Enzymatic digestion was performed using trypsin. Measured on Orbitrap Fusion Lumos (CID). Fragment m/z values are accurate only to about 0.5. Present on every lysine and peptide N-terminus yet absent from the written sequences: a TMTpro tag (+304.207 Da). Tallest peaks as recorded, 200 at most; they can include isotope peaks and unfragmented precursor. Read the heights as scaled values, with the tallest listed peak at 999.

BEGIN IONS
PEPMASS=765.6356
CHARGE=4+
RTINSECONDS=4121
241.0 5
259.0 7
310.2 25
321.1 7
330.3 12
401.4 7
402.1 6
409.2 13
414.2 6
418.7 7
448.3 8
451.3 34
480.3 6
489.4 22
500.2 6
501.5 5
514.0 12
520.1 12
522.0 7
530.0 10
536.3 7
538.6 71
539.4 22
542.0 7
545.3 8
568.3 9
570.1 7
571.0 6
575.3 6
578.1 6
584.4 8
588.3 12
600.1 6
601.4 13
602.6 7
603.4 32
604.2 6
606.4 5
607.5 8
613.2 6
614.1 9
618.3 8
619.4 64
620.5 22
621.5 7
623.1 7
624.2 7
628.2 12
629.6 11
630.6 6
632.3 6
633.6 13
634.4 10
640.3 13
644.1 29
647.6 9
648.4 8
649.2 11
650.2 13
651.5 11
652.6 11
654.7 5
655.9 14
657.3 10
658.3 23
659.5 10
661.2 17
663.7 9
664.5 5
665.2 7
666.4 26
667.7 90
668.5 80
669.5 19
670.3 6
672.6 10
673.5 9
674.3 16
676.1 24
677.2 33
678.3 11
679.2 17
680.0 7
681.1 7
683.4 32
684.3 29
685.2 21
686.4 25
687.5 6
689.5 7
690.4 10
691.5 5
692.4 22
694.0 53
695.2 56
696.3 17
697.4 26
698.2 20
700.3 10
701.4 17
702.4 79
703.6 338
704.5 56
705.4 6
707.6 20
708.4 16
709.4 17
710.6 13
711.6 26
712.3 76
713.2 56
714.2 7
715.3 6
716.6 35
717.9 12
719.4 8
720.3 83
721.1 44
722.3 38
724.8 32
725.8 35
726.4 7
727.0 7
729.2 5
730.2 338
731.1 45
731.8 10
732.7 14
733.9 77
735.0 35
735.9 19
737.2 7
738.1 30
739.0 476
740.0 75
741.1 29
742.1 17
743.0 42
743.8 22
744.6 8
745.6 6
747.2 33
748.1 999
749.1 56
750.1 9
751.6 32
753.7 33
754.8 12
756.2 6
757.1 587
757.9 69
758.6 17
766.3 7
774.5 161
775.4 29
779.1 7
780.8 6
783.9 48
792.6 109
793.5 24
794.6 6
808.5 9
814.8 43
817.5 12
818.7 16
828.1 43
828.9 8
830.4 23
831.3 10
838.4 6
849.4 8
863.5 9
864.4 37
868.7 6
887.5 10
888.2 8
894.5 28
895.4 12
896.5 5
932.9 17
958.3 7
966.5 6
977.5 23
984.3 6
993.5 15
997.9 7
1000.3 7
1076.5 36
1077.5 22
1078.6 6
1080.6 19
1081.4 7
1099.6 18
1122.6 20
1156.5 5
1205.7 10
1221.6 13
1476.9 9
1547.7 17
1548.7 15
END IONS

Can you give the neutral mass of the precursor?
Neutral mass: 3058.513 Da; formula: (m/z − 1.00728) × 4.

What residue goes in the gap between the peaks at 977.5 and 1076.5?
For a gap of 99.0, the match is valine (V), with residue mass 99.1.

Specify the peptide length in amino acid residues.
23 amino acid residues.

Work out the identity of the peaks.
451.3 -> y1; 619.4 -> y3; 310.2 -> y3++; 720.3 -> y4; 757.1 -> y11++; 792.6 -> y12++; 828.1 -> y13++; 977.5 -> b6; 1076.5 -> b7; 667.7 -> b9++; 739.0 -> b11++; 774.5 -> b12++; 702.4 -> y4-H2O; 748.1 -> y11-H2O++; 730.2 -> b11-H2O++; 703.6 -> b10++ or y4-NH3; 620.5 -> y3 iso1; 721.1 -> y4 iso1

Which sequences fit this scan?
DEEVEAVEEAAAPEPEDQPTPAK
Probability correct: 99%

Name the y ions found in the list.
y1, y3, y4, y11, y12 and y13.

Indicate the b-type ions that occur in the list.
b6, b7, b9, b11 and b12.

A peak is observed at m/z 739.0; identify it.
The peak at m/z 739.0 comes from b11++, that is, the first 11 residues (DEEVEAVEEAA), charge 2+.

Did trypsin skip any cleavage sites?
Count: 0.